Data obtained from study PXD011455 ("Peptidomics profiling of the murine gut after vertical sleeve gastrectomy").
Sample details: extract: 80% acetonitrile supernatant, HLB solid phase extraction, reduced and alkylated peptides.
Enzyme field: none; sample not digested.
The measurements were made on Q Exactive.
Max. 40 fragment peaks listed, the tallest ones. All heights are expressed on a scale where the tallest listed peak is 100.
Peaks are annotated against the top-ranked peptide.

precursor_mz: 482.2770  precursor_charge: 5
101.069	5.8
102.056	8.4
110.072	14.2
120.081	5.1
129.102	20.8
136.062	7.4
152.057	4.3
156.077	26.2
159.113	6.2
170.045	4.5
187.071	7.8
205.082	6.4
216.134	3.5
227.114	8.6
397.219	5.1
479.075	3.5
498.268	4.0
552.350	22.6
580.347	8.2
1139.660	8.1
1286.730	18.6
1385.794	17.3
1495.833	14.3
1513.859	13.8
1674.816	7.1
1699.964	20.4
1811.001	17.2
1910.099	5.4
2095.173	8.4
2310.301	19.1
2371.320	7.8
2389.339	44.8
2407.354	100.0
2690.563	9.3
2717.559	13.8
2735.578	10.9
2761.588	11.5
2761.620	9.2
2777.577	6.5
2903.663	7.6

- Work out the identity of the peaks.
  156.077 = y1+ +H | 227.114 = y2+ +A | 397.219 = y4+ +AV | 498.268 = y5+ +T | 1139.660 = y11+ | 1286.730 = y12+ +F | 1385.794 = y13+ +V | 1513.859 = y14+ +Q | 1699.964 = y16+ +SV | 2095.173 = y20+ | 2310.301 = y22+ +SK | 580.347 = b6+ | 1910.099 = b18+ | 1495.833 = y14-H2O+ | 1811.001 = y17-NH3+ | 552.350 = a6+ | 2407.354 = prec+ | 101.069 = immonium Q | 110.072 = immonium H | 120.081 = immonium F

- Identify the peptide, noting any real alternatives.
  PSKGPLQSVQVFGRKKTATAVAH [99%]

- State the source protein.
  Small ribosomal subunit protein uS9 (Rps16, P14131), residues 2 to 24.

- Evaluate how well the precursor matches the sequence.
  Error in ppm: -0.4 (calculated m/z 482.2772).

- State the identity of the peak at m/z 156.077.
  Ion: y1+. m/z: 156.077. Corresponds to the last residue (H), charge 1+.

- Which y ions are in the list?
  y1, y2, y4, y5, y11, y12, y13, y14, y16, y20 and y22.